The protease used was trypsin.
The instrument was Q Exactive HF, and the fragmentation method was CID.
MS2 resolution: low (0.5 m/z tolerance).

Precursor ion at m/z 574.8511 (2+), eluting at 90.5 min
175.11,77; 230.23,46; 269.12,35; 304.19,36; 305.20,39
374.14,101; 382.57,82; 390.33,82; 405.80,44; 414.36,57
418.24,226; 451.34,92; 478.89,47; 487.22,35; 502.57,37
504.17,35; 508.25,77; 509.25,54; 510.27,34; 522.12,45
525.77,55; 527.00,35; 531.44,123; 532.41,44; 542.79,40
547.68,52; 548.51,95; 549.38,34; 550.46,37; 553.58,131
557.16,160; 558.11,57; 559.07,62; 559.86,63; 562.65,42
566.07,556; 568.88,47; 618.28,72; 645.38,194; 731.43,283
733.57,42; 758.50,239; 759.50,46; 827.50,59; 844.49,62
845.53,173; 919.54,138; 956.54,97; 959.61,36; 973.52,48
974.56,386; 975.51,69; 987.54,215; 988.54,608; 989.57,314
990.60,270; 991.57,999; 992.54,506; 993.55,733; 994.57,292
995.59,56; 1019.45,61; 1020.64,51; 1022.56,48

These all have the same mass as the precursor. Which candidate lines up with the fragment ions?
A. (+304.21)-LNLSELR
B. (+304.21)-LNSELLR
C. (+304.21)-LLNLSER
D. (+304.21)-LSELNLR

Candidate C.

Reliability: firm, 98%
Assigned peaks: y1+ 175.11, y2+ 304.19, y3-NH3+ 374.14, a1+ 390.33, b1+ 418.24, y4-NH3+ 487.22, b2+ 531.44, b2+ M+1 532.41, precursor-H2O++ 566.07, y5+ 618.28, b3+ 645.38, y6+ 731.43, b4+ 758.50, b4+ M+1 759.50, b5-H2O+ 827.50, b5+ 845.53, b6-H2O+ 956.54, b6+ 974.56, b6+ M+1 975.51